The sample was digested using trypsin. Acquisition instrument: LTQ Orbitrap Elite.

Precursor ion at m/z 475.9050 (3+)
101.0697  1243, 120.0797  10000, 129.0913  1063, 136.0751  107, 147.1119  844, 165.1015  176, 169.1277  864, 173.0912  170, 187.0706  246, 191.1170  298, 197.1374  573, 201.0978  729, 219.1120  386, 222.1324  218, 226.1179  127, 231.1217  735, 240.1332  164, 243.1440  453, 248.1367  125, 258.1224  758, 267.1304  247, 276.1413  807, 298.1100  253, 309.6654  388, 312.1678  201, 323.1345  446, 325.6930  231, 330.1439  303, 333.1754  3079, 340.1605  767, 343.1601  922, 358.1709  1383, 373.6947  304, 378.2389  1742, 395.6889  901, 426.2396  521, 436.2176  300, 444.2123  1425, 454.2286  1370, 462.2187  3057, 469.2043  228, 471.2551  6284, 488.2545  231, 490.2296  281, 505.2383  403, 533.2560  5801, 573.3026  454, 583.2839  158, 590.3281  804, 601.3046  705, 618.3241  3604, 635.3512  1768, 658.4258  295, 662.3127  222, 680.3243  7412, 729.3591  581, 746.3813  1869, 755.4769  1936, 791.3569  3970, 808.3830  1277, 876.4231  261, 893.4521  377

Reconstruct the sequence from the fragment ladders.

With a charge of 3+, the precursor at m/z 475.9050 amounts to 1424.693 Da as a neutral molecule.

With water plus a proton (19.018) as the starting point, the y ladder from the C-terminus reads:
y1 147.1119: +128.0941 = K
y 333.1754: +186.0635 = possibly W, or A + D, or E + G (order not shown)
y 462.2187: +129.0433 = E
y 533.2560: +71.0373 = A
y 680.3243: +147.0683 = F
y 808.3830: +128.0587 = Q
What is left from the last y ion to MH+: 617.32 = a stretch that the mass alone does not identify

b series, N-terminal residue first, counted from a proton (1.007):
b2 243.1440: +242.1367 = possibly E + L/I, or K + N (order not shown)
b3 358.1709: +115.0269 = D
b4 471.2551: +113.0842 = L/I
b5 618.3241: +147.0690 = F
b6 746.3813: +128.0572 = Q
b7 893.4521: +147.0708 = F

These steps get as far as {242.1367}DLFQFAE{186.0635}K, leaving the gaps open. Leu and Ile weigh the same, so both are written L.

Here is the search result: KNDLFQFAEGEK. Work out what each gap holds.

242.1367 Da is KN, whose residues add up to 242.138.
186.0635 Da is GE, whose residues add up to 186.064.
The peptide's calculated mass is 1424.694 Da.

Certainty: 99%
Explained peaks:
101.0697  imm(Q)
120.0797  imm(F)
147.1119  y1
187.0706  int EG
191.1170  int FA-CO
219.1120  int FA
226.1179  b2-NH3
243.1440  b2
267.1304  y5++
309.6654  b5++
333.1754  y3
340.1605  b3-H2O
343.1601  int NDL
358.1709  b3
373.6947  b6++
395.6889  y7-H2O++
444.2123  y4-H2O
454.2286  b4-NH3
462.2187  y4
471.2551  b4
490.2296  int NDLF
533.2560  y5
583.2839  y10-H2O++
590.3281  a5
618.3241  b5
662.3127  y6-H2O
680.3243  y6
729.3591  b6-NH3
746.3813  b6
791.3569  y7-NH3
808.3830  y7
876.4231  b7-NH3
893.4521  b7